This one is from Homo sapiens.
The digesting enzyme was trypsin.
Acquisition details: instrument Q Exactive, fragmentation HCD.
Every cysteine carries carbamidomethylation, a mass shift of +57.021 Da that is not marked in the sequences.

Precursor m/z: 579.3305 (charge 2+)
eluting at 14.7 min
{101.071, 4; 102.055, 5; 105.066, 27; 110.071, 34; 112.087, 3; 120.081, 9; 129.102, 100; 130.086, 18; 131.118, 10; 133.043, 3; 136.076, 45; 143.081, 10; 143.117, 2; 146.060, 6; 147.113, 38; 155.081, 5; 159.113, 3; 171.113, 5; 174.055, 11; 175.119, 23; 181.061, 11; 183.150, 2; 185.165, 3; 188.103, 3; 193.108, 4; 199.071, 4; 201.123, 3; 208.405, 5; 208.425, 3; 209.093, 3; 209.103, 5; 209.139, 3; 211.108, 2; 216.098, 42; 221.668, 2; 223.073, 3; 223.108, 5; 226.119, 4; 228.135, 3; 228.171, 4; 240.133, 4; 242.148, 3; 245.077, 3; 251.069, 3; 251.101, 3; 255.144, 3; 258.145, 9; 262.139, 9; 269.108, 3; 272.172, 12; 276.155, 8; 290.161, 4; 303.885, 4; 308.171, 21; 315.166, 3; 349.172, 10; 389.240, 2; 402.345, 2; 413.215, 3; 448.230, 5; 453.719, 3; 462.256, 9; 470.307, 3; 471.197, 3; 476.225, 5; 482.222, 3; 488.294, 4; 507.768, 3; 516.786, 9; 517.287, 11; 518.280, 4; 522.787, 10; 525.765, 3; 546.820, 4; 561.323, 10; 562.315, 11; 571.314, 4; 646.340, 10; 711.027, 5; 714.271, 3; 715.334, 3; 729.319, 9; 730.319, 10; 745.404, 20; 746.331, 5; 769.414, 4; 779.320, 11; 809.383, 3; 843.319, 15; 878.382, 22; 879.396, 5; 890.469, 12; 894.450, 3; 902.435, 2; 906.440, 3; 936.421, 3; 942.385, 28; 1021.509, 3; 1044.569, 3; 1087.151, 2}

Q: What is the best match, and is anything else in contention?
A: {"LGNKVQELEK": "very high"}

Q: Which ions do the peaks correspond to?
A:
  101.071 immonium Q
  102.055 immonium E
  129.102 y1-18
  130.086 y1-17
  143.117 a2
  147.113 y1
  171.113 b2
  258.145 y2-18
  276.155 y2
  389.240 y3
  518.280 y4
  522.787 y9^2
  646.340 y5
  745.404 y6
  769.414 b7
  1044.569 y9

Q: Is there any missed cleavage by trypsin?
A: After K4; 1 in total.